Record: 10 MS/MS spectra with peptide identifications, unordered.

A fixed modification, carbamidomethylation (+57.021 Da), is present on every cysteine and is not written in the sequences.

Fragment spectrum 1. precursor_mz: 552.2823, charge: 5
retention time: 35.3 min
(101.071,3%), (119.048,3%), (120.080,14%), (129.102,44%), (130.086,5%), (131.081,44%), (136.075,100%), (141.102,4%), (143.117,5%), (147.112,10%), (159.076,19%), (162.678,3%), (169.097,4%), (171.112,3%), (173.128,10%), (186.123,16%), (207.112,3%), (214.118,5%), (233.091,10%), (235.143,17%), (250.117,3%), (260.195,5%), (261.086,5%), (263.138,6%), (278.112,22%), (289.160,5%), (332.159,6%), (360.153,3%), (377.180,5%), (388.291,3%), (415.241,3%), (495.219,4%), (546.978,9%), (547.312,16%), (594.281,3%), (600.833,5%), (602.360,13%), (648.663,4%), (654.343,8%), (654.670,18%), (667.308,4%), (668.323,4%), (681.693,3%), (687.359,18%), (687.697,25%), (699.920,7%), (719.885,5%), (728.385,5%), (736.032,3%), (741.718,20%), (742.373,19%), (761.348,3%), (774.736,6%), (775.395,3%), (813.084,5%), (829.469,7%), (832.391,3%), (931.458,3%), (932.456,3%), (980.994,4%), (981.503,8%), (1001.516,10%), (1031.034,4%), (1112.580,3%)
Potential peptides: {"SAYNVYVAERFQEAKGDSPQEKLK": "highly likely, 90%"}
Modified residues: none | Calculated monoisotopic mass: 2756.3770 Da | Precursor mass error: -0.7 ppm | Share of listed intensity explained: 69%
What each peak is:
(101.071,3%) [immonium Q], (119.048,3%) [unknown], (120.080,14%) [immonium F], (129.102,44%) [y_1-H2O], (130.086,5%) [y_1-NH3], (131.081,44%) [a_2], (136.075,100%) [immonium Y], (141.102,4%) [unknown], (143.117,5%) [internal VA-CO], (147.112,10%) [y_1], (159.076,19%) [b_2], (162.678,3%) [unknown], (169.097,4%) [unknown], (171.112,3%) [internal VA], (173.128,10%) [unknown], (186.123,16%) [internal KG], (207.112,3%) [unknown], (214.118,5%) [internal NV], (233.091,10%) [unknown], (235.143,17%) [internal VY-CO], (250.117,3%) [internal YN-CO], (260.195,5%) [y_2], (261.086,5%) [unknown], (263.138,6%) [internal VY], (278.112,22%) [internal YN], (289.160,5%) [unknown], (332.159,6%) [unknown], (360.153,3%) [unknown], (377.180,5%) [internal YNV], (388.291,3%) [y_3], (415.241,3%) [y_7²⁺], (495.219,4%) [unknown], (546.978,9%) [unknown], (547.312,16%) [unknown], (594.281,3%) [unknown], (600.833,5%) [y_11²⁺], (602.360,13%) [unknown], (648.663,4%) [unknown], (654.343,8%) [y_17³⁺], (654.670,18%) [unknown], (667.308,4%) [unknown], (668.323,4%) [unknown], (681.693,3%) [unknown], (687.359,18%) [y_18³⁺], (687.697,25%) [y_18³⁺ isotope], (699.920,7%) [unknown], (719.885,5%) [unknown], (728.385,5%) [unknown], (736.032,3%) [unknown], (741.718,20%) [y_19³⁺], (742.373,19%) [unknown], (761.348,3%) [unknown], (774.736,6%) [y_20³⁺], (775.395,3%) [unknown], (813.084,5%) [unknown], (829.469,7%) [y_7], (832.391,3%) [unknown], (931.458,3%) [unknown], (932.456,3%) [unknown], (980.994,4%) [y_17²⁺], (981.503,8%) [y_17²⁺ isotope], (1001.516,10%) [y_9], (1031.034,4%) [unknown], (1112.580,3%) [y_10-NH3]

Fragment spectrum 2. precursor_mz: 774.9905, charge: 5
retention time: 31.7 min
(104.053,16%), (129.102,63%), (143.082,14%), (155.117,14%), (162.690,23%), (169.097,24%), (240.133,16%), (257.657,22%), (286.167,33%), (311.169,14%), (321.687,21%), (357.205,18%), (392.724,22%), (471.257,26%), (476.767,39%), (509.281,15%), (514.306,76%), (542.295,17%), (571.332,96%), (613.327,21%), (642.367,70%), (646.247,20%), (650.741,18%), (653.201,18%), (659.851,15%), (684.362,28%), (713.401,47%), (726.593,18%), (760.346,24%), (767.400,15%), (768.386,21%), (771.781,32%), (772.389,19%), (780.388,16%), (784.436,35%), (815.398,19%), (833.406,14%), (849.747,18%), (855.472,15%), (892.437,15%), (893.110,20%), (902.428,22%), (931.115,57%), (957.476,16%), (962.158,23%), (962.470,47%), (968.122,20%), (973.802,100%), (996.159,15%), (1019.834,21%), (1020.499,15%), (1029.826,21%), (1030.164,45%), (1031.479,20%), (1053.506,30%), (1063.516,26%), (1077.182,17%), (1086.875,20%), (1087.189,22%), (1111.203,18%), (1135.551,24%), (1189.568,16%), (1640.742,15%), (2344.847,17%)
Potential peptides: {"KAEAAAAAMATPARPGEAEDAAERPLQDEPAAAAGPGKGR": "highly likely, 90%"}
Modified residues: none | Calculated monoisotopic mass: 3869.9079 Da | Precursor mass error: +2.1 ppm | Share of listed intensity explained: 59%
What each peak is:
(104.053,16%) [immonium M], (129.102,63%) [unknown], (143.082,14%) [internal AA], (155.117,14%) [unknown], (162.690,23%) [unknown], (169.097,24%) [internal PA], (240.133,16%) [internal PAA], (257.657,22%) [y_5²⁺], (286.167,33%) [y_6²⁺], (311.169,14%) [b_3-H2O], (321.687,21%) [y_7²⁺], (357.205,18%) [y_8²⁺], (392.724,22%) [y_9²⁺], (471.257,26%) [b_5], (476.767,39%) [y_11²⁺], (509.281,15%) [unknown], (514.306,76%) [y_5], (542.295,17%) [b_6], (571.332,96%) [y_6], (613.327,21%) [b_7], (642.367,70%) [y_7], (646.247,20%) [unknown], (650.741,18%) [unknown], (653.201,18%) [unknown], (659.851,15%) [unknown], (684.362,28%) [b_8], (713.401,47%) [y_8], (726.593,18%) [unknown], (760.346,24%) [unknown], (767.400,15%) [y_9-NH3], (768.386,21%) [unknown], (771.781,32%) [unknown], (772.389,19%) [unknown], (780.388,16%) [unknown], (784.436,35%) [y_9], (815.398,19%) [b_9], (833.406,14%) [b_18²⁺], (849.747,18%) [b_26³⁺], (855.472,15%) [y_10], (892.437,15%) [b_27³⁺], (893.110,20%) [unknown], (902.428,22%) [unknown], (931.115,57%) [unknown], (957.476,16%) [unknown], (962.158,23%) [y_29³⁺], (962.470,47%) [unknown], (968.122,20%) [unknown], (973.802,100%) [b_29³⁺], (996.159,15%) [unknown], (1019.834,21%) [unknown], (1020.499,15%) [unknown], (1029.826,21%) [b_31³⁺], (1030.164,45%) [b_31³⁺ isotope], (1031.479,20%) [unknown], (1053.506,30%) [b_32³⁺], (1063.516,26%) [unknown], (1077.182,17%) [b_33³⁺], (1086.875,20%) [y_33³⁺], (1087.189,22%) [unknown], (1111.203,18%) [unknown], (1135.551,24%) [unknown], (1189.568,16%) [unknown], (1640.742,15%) [unknown], (2344.847,17%) [unknown]

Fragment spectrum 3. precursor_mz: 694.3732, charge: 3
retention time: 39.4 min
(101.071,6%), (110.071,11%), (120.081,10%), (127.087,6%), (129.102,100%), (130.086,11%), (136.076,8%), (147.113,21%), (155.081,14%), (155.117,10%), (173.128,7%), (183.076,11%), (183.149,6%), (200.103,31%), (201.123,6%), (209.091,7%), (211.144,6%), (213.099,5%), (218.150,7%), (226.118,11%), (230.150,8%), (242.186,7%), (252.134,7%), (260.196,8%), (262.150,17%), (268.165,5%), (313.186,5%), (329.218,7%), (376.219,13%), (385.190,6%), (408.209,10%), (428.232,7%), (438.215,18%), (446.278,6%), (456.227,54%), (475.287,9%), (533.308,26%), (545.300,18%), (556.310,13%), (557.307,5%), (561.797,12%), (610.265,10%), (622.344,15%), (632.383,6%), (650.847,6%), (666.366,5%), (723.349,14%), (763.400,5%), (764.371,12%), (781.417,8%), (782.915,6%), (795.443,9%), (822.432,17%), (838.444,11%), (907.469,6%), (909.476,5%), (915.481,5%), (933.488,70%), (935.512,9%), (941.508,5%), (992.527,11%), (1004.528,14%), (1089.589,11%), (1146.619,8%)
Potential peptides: {"AQLKDPQGPGPGLEAFVSAAK": "almost certain, 99%"}
Modified residues: none | Calculated monoisotopic mass: 2080.0953 Da | Precursor mass error: +1.2 ppm | Share of listed intensity explained: 42%
What each peak is:
(101.071,6%) [immonium Q], (110.071,11%) [unknown], (120.081,10%) [immonium F], (127.087,6%) [unknown], (129.102,100%) [y_1-H2O], (130.086,11%) [y_1-NH3], (136.076,8%) [unknown], (147.113,21%) [y_1], (155.081,14%) [unknown], (155.117,10%) [unknown], (173.128,7%) [unknown], (183.076,11%) [b_2-NH3], (183.149,6%) [unknown], (200.103,31%) [b_2], (201.123,6%) [y_2-NH3], (209.091,7%) [unknown], (211.144,6%) [unknown], (213.099,5%) [unknown], (218.150,7%) [y_2], (226.118,11%) [unknown], (230.150,8%) [unknown], (242.186,7%) [unknown], (252.134,7%) [internal PGP], (260.196,8%) [unknown], (262.150,17%) [unknown], (268.165,5%) [internal PGL], (313.186,5%) [b_3], (329.218,7%) [unknown], (376.219,13%) [y_4], (385.190,6%) [unknown], (408.209,10%) [unknown], (428.232,7%) [unknown], (438.215,18%) [unknown], (446.278,6%) [unknown], (456.227,54%) [unknown], (475.287,9%) [y_5], (533.308,26%) [unknown], (545.300,18%) [y_11²⁺], (556.310,13%) [b_5], (557.307,5%) [unknown], (561.797,12%) [unknown], (610.265,10%) [unknown], (622.344,15%) [unknown], (632.383,6%) [unknown], (650.847,6%) [y_14²⁺], (666.366,5%) [unknown], (723.349,14%) [unknown], (763.400,5%) [y_16²⁺], (764.371,12%) [unknown], (781.417,8%) [b_7], (782.915,6%) [unknown], (795.443,9%) [unknown], (822.432,17%) [y_8], (838.444,11%) [b_8], (907.469,6%) [unknown], (909.476,5%) [unknown], (915.481,5%) [unknown], (933.488,70%) [unknown], (935.512,9%) [unknown], (941.508,5%) [y_19²⁺], (992.527,11%) [b_10], (1004.528,14%) [unknown], (1089.589,11%) [unknown], (1146.619,8%) [y_12]

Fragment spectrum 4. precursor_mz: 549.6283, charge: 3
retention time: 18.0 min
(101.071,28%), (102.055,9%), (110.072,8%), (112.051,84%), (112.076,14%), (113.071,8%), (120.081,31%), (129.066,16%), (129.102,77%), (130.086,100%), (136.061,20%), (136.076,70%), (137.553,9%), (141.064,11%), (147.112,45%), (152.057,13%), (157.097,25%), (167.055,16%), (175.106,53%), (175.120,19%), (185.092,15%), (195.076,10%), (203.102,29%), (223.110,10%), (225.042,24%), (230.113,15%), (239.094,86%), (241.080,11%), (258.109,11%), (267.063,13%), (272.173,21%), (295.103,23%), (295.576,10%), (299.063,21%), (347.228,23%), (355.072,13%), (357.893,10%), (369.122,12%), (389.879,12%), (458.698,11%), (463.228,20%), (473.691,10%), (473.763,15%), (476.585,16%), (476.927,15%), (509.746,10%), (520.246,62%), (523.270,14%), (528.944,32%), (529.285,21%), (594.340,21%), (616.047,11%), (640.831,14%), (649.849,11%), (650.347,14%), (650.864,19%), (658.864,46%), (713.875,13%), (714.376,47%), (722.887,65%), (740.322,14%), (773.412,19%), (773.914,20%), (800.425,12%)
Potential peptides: {"TTQEQLAREKDTVK": "almost certain, 99%"}
Modified residues: none | Calculated monoisotopic mass: 1645.8635 Da | Precursor mass error: -0.3 ppm | Share of listed intensity explained: 39%
What each peak is:
(101.071,28%) [immonium Q], (102.055,9%) [immonium E], (110.072,8%) [unknown], (112.051,84%) [unknown], (112.076,14%) [unknown], (113.071,8%) [unknown], (120.081,31%) [unknown], (129.066,16%) [unknown], (129.102,77%) [y_1-H2O], (130.086,100%) [y_1-NH3], (136.061,20%) [unknown], (136.076,70%) [unknown], (137.553,9%) [unknown], (141.064,11%) [unknown], (147.112,45%) [y_1], (152.057,13%) [unknown], (157.097,25%) [unknown], (167.055,16%) [unknown], (175.106,53%) [a_2], (175.120,19%) [unknown], (185.092,15%) [b_2-H2O], (195.076,10%) [unknown], (203.102,29%) [b_2], (223.110,10%) [unknown], (225.042,24%) [unknown], (230.113,15%) [unknown], (239.094,86%) [unknown], (241.080,11%) [unknown], (258.109,11%) [unknown], (267.063,13%) [unknown], (272.173,21%) [unknown], (295.103,23%) [unknown], (295.576,10%) [unknown], (299.063,21%) [unknown], (347.228,23%) [y_3], (355.072,13%) [unknown], (357.893,10%) [unknown], (369.122,12%) [unknown], (389.879,12%) [unknown], (458.698,11%) [unknown], (463.228,20%) [unknown], (473.691,10%) [unknown], (473.763,15%) [unknown], (476.585,16%) [unknown], (476.927,15%) [unknown], (509.746,10%) [unknown], (520.246,62%) [unknown], (523.270,14%) [unknown], (528.944,32%) [unknown], (529.285,21%) [unknown], (594.340,21%) [y_10²⁺], (616.047,11%) [unknown], (640.831,14%) [unknown], (649.849,11%) [unknown], (650.347,14%) [y_11-NH3²⁺], (650.864,19%) [unknown], (658.864,46%) [y_11²⁺], (713.875,13%) [unknown], (714.376,47%) [y_12-NH3²⁺], (722.887,65%) [y_12²⁺], (740.322,14%) [unknown], (773.412,19%) [y_13²⁺], (773.914,20%) [y_13²⁺ isotope], (800.425,12%) [unknown]

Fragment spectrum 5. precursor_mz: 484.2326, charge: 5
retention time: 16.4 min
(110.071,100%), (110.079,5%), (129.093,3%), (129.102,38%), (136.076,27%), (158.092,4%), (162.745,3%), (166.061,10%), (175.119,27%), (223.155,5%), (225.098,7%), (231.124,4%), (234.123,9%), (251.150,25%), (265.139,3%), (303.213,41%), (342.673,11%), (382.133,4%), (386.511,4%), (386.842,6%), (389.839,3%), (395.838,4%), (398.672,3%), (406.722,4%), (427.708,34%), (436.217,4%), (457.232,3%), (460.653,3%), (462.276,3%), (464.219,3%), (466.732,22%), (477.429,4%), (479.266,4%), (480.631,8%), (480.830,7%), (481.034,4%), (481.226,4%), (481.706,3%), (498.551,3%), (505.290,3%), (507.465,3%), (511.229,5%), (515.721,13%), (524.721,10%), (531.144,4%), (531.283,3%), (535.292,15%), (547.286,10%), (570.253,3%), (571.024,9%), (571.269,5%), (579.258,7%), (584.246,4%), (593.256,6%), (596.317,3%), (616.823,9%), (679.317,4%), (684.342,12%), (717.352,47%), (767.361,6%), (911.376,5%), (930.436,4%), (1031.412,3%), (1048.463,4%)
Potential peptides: {"HSGSDRSSFSHYSGLKHEDKR": "highly likely, 90%"}
Modified residues: none | Calculated monoisotopic mass: 2416.1268 Da | Precursor mass error: -0.1 ppm | Share of listed intensity explained: 52%
What each peak is:
(110.071,100%) [immonium H], (110.079,5%) [unknown], (129.093,3%) [unknown], (129.102,38%) [unknown], (136.076,27%) [immonium Y], (158.092,4%) [y_1-NH3], (162.745,3%) [unknown], (166.061,10%) [unknown], (175.119,27%) [y_1], (223.155,5%) [unknown], (225.098,7%) [b_2], (231.124,4%) [unknown], (234.123,9%) [unknown], (251.150,25%) [unknown], (265.139,3%) [y_4-H2O²⁺], (303.213,41%) [y_2], (342.673,11%) [y_5²⁺], (382.133,4%) [internal HED], (386.511,4%) [unknown], (386.842,6%) [unknown], (389.839,3%) [unknown], (395.838,4%) [b_11³⁺], (398.672,3%) [b_8-H2O²⁺], (406.722,4%) [y_6²⁺], (427.708,34%) [unknown], (436.217,4%) [unknown], (457.232,3%) [y_11³⁺], (460.653,3%) [unknown], (462.276,3%) [unknown], (464.219,3%) [unknown], (466.732,22%) [unknown], (477.429,4%) [unknown], (479.266,4%) [unknown], (480.631,8%) [prec-H2O⁵⁺], (480.830,7%) [prec-NH3⁵⁺], (481.034,4%) [prec-NH3⁵⁺ isotope], (481.226,4%) [unknown], (481.706,3%) [unknown], (498.551,3%) [unknown], (505.290,3%) [unknown], (507.465,3%) [unknown], (511.229,5%) [unknown], (515.721,13%) [b_10-H2O²⁺], (524.721,10%) [b_10²⁺], (531.144,4%) [unknown], (531.283,3%) [unknown], (535.292,15%) [y_9²⁺], (547.286,10%) [y_4], (570.253,3%) [unknown], (571.024,9%) [unknown], (571.269,5%) [unknown], (579.258,7%) [unknown], (584.246,4%) [b_11-H2O²⁺], (593.256,6%) [b_11²⁺], (596.317,3%) [unknown], (616.823,9%) [y_10²⁺], (679.317,4%) [unknown], (684.342,12%) [y_5], (717.352,47%) [unknown], (767.361,6%) [unknown], (911.376,5%) [unknown], (930.436,4%) [unknown], (1031.412,3%) [b_10-NH3], (1048.463,4%) [unknown]

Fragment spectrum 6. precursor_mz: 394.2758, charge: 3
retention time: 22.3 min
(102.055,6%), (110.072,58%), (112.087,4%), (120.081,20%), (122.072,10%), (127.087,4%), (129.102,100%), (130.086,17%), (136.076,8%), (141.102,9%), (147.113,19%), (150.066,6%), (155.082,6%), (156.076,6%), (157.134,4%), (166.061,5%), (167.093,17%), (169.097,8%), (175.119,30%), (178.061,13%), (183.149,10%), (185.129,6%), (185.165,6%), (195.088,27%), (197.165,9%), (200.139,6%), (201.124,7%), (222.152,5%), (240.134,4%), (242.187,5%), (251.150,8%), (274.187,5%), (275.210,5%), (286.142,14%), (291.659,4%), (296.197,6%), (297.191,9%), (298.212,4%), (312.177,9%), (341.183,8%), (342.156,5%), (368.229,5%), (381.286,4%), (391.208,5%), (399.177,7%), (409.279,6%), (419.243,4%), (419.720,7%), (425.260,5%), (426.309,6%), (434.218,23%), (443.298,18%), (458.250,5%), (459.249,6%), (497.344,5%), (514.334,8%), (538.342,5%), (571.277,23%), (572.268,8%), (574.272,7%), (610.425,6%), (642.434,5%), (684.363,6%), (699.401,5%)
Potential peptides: {"KLALLKAPAKK": "highly likely, 90%"}
Modified residues: none | Calculated monoisotopic mass: 1179.8067 Da | Precursor mass error: -1.0 ppm | Share of listed intensity explained: 29%
What each peak is:
(102.055,6%) [unknown], (110.072,58%) [unknown], (112.087,4%) [unknown], (120.081,20%) [unknown], (122.072,10%) [unknown], (127.087,4%) [unknown], (129.102,100%) [y_1-H2O], (130.086,17%) [y_1-NH3], (136.076,8%) [unknown], (141.102,9%) [unknown], (147.113,19%) [y_1], (150.066,6%) [unknown], (155.082,6%) [unknown], (156.076,6%) [unknown], (157.134,4%) [unknown], (166.061,5%) [unknown], (167.093,17%) [unknown], (169.097,8%) [unknown], (175.119,30%) [unknown], (178.061,13%) [unknown], (183.149,10%) [unknown], (185.129,6%) [unknown], (185.165,6%) [unknown], (195.088,27%) [unknown], (197.165,9%) [unknown], (200.139,6%) [unknown], (201.124,7%) [unknown], (222.152,5%) [y_4²⁺], (240.134,4%) [unknown], (242.187,5%) [b_2], (251.150,8%) [unknown], (274.187,5%) [unknown], (275.210,5%) [y_2], (286.142,14%) [unknown], (291.659,4%) [unknown], (296.197,6%) [b_3-NH3], (297.191,9%) [unknown], (298.212,4%) [unknown], (312.177,9%) [unknown], (341.183,8%) [unknown], (342.156,5%) [unknown], (368.229,5%) [unknown], (381.286,4%) [unknown], (391.208,5%) [unknown], (399.177,7%) [unknown], (409.279,6%) [b_4-NH3], (419.243,4%) [unknown], (419.720,7%) [unknown], (425.260,5%) [unknown], (426.309,6%) [b_4], (434.218,23%) [unknown], (443.298,18%) [y_4], (458.250,5%) [unknown], (459.249,6%) [unknown], (497.344,5%) [unknown], (514.334,8%) [y_5], (538.342,5%) [unknown], (571.277,23%) [unknown], (572.268,8%) [unknown], (574.272,7%) [unknown], (610.425,6%) [unknown], (642.434,5%) [y_6], (684.363,6%) [unknown], (699.401,5%) [unknown]

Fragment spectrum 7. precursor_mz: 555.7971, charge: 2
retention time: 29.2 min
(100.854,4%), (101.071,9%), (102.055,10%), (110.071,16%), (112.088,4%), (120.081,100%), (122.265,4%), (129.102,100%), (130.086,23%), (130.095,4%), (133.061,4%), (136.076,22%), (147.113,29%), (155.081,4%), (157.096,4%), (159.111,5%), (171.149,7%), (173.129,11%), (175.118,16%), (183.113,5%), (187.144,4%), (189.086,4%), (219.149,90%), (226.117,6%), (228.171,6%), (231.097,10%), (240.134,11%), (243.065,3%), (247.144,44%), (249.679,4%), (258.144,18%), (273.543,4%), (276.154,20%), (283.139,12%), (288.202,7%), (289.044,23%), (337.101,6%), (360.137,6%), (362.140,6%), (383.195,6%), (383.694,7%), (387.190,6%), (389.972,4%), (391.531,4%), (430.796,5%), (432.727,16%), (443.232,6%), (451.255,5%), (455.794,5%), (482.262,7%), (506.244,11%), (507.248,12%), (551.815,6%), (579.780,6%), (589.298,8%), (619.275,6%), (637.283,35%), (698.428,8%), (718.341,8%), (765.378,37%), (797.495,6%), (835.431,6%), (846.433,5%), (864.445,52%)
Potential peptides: {"FVVKMTEEK": "almost certain, 99%"}
Modified residues: none | Calculated monoisotopic mass: 1109.5791 Da | Precursor mass error: +0.5 ppm | Share of listed intensity explained: 69%
What each peak is:
(100.854,4%) [unknown], (101.071,9%) [unknown], (102.055,10%) [immonium E], (110.071,16%) [unknown], (112.088,4%) [unknown], (120.081,100%) [immonium F], (122.265,4%) [unknown], (129.102,100%) [y_1-H2O], (130.086,23%) [y_1-NH3], (130.095,4%) [unknown], (133.061,4%) [unknown], (136.076,22%) [unknown], (147.113,29%) [y_1], (155.081,4%) [unknown], (157.096,4%) [unknown], (159.111,5%) [unknown], (171.149,7%) [unknown], (173.129,11%) [unknown], (175.118,16%) [unknown], (183.113,5%) [unknown], (187.144,4%) [unknown], (189.086,4%) [unknown], (219.149,90%) [a_2], (226.117,6%) [unknown], (228.171,6%) [internal VK], (231.097,10%) [internal TE], (240.134,11%) [unknown], (243.065,3%) [unknown], (247.144,44%) [b_2], (249.679,4%) [unknown], (258.144,18%) [y_2-H2O], (273.543,4%) [unknown], (276.154,20%) [y_2], (283.139,12%) [unknown], (288.202,7%) [unknown], (289.044,23%) [unknown], (337.101,6%) [unknown], (360.137,6%) [internal TEE], (362.140,6%) [internal MTE], (383.195,6%) [y_6²⁺], (383.694,7%) [unknown], (387.190,6%) [y_3-H2O], (389.972,4%) [unknown], (391.531,4%) [unknown], (430.796,5%) [unknown], (432.727,16%) [y_7²⁺], (443.232,6%) [unknown], (451.255,5%) [unknown], (455.794,5%) [unknown], (482.262,7%) [y_8²⁺], (506.244,11%) [y_4], (507.248,12%) [unknown], (551.815,6%) [unknown], (579.780,6%) [unknown], (589.298,8%) [unknown], (619.275,6%) [y_5-H2O], (637.283,35%) [y_5], (698.428,8%) [unknown], (718.341,8%) [unknown], (765.378,37%) [y_6], (797.495,6%) [unknown], (835.431,6%) [b_7], (846.433,5%) [y_7-H2O], (864.445,52%) [y_7]

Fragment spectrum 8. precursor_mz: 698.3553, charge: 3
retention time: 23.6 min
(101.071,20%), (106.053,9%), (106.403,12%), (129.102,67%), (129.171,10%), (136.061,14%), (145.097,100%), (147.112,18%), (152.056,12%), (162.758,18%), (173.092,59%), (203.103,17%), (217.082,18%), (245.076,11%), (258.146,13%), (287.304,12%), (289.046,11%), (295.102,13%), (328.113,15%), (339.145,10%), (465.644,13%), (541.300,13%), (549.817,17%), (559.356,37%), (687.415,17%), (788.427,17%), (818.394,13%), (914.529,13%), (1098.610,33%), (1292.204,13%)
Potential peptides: {"TATDEAYKDPSNLQGKVQK": "highly likely, 90%"}
Modified residues: none | Calculated monoisotopic mass: 2092.0437 Da | Precursor mass error: +0.2 ppm | Share of listed intensity explained: 70%
What each peak is:
(101.071,20%) [immonium Q], (106.053,9%) [unknown], (106.403,12%) [unknown], (129.102,67%) [y_1-H2O], (129.171,10%) [unknown], (136.061,14%) [unknown], (145.097,100%) [a_2], (147.112,18%) [y_1], (152.056,12%) [unknown], (162.758,18%) [unknown], (173.092,59%) [b_2], (203.103,17%) [unknown], (217.082,18%) [internal TD], (245.076,11%) [internal DE], (258.146,13%) [y_2-NH3], (287.304,12%) [unknown], (289.046,11%) [unknown], (295.102,13%) [unknown], (328.113,15%) [unknown], (339.145,10%) [unknown], (465.644,13%) [unknown], (541.300,13%) [y_10-NH3²⁺], (549.817,17%) [y_10²⁺], (559.356,37%) [y_5], (687.415,17%) [y_6], (788.427,17%) [y_14²⁺], (818.394,13%) [unknown], (914.529,13%) [y_8], (1098.610,33%) [y_10], (1292.204,13%) [unknown]

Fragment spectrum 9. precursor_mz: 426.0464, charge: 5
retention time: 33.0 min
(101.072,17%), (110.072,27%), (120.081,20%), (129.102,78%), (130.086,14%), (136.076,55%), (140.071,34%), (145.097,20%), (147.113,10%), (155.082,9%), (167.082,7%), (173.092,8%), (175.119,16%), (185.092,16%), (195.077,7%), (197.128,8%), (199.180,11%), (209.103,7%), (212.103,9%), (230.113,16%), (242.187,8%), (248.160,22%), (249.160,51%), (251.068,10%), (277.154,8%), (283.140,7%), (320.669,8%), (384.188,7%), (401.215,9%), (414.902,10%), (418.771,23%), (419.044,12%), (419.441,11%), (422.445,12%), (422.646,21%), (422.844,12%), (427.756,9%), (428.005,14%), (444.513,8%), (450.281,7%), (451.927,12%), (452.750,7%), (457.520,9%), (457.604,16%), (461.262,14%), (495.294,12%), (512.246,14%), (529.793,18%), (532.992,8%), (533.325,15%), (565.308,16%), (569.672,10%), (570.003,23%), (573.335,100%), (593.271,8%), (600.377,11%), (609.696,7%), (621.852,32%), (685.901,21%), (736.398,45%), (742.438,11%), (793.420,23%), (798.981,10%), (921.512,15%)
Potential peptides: {"QTATQLLKLAHKYRPETK": "almost certain, 99%"}
Modified residues: none | Calculated monoisotopic mass: 2125.2008 Da | Precursor mass error: -2.4 ppm | Share of listed intensity explained: 50%
What each peak is:
(101.072,17%) [a_1], (110.072,27%) [immonium H], (120.081,20%) [unknown], (129.102,78%) [y_1-H2O], (130.086,14%) [y_1-NH3], (136.076,55%) [immonium Y], (140.071,34%) [unknown], (145.097,20%) [unknown], (147.113,10%) [y_1], (155.082,9%) [unknown], (167.082,7%) [unknown], (173.092,8%) [unknown], (175.119,16%) [unknown], (185.092,16%) [unknown], (195.077,7%) [unknown], (197.128,8%) [unknown], (199.180,11%) [unknown], (209.103,7%) [unknown], (212.103,9%) [b_2-H2O], (230.113,16%) [b_2], (242.187,8%) [unknown], (248.160,22%) [y_2], (249.160,51%) [unknown], (251.068,10%) [unknown], (277.154,8%) [unknown], (283.140,7%) [b_3-H2O], (320.669,8%) [unknown], (384.188,7%) [b_4-H2O], (401.215,9%) [unknown], (414.902,10%) [y_10³⁺], (418.771,23%) [unknown], (419.044,12%) [unknown], (419.441,11%) [unknown], (422.445,12%) [prec-H2O⁵⁺], (422.646,21%) [prec-NH3⁵⁺], (422.844,12%) [prec-NH3⁵⁺ isotope], (427.756,9%) [unknown], (428.005,14%) [unknown], (444.513,8%) [unknown], (450.281,7%) [internal KLAH], (451.927,12%) [unknown], (452.750,7%) [y_7-NH3²⁺], (457.520,9%) [unknown], (457.604,16%) [y_11³⁺], (461.262,14%) [y_7²⁺], (495.294,12%) [y_12³⁺], (512.246,14%) [b_5-H2O], (529.793,18%) [y_8²⁺], (532.992,8%) [y_13³⁺], (533.325,15%) [y_13³⁺ isotope], (565.308,16%) [y_9²⁺], (569.672,10%) [unknown], (570.003,23%) [unknown], (573.335,100%) [unknown], (593.271,8%) [unknown], (600.377,11%) [unknown], (609.696,7%) [unknown], (621.852,32%) [y_10²⁺], (685.901,21%) [y_11²⁺], (736.398,45%) [unknown], (742.438,11%) [y_12²⁺], (793.420,23%) [y_6], (798.981,10%) [y_13²⁺], (921.512,15%) [y_7]

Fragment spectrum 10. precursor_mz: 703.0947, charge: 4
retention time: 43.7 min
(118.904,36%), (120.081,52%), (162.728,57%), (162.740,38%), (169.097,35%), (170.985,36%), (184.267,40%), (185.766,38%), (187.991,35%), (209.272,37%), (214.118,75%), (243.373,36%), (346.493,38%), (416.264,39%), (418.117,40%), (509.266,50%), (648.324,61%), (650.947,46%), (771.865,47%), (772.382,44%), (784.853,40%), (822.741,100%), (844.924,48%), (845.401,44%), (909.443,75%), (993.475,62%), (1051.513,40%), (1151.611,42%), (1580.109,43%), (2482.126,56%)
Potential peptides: {"VNMPPAVDPAEFFVLMERYQHYR": "highly likely, 90%"}
Modified residues: none | Calculated monoisotopic mass: 2808.3516 Da | Precursor mass error: -0.7 ppm | Share of listed intensity explained: 29%
What each peak is:
(118.904,36%) [unknown], (120.081,52%) [immonium F], (162.728,57%) [unknown], (162.740,38%) [unknown], (169.097,35%) [unknown], (170.985,36%) [unknown], (184.267,40%) [unknown], (185.766,38%) [unknown], (187.991,35%) [unknown], (209.272,37%) [unknown], (214.118,75%) [b_2], (243.373,36%) [unknown], (346.493,38%) [unknown], (416.264,39%) [unknown], (418.117,40%) [unknown], (509.266,50%) [unknown], (648.324,61%) [y_9²⁺], (650.947,46%) [unknown], (771.865,47%) [unknown], (772.382,44%) [unknown], (784.853,40%) [unknown], (822.741,100%) [unknown], (844.924,48%) [y_12²⁺], (845.401,44%) [unknown], (909.443,75%) [y_13²⁺], (993.475,62%) [y_15²⁺], (1051.513,40%) [y_7], (1151.611,42%) [unknown], (1580.109,43%) [unknown], (2482.126,56%) [unknown]

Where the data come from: Sample: Homo sapiens. The study examines PRMT5, a symmetric arginine dimethyltransferase, and its interacting nuclear and mitochondrial proteins in human cells, and evaluates arginine methylation of these partners. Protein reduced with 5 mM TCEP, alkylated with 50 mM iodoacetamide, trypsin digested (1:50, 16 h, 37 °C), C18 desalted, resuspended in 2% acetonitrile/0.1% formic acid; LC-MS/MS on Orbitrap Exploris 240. Conditions of this sample: treatment: untreated. The enzyme used for digestion was trypsin. Note that the data were acquired on Orbitrap Exploris 240 with HCD fragmentation.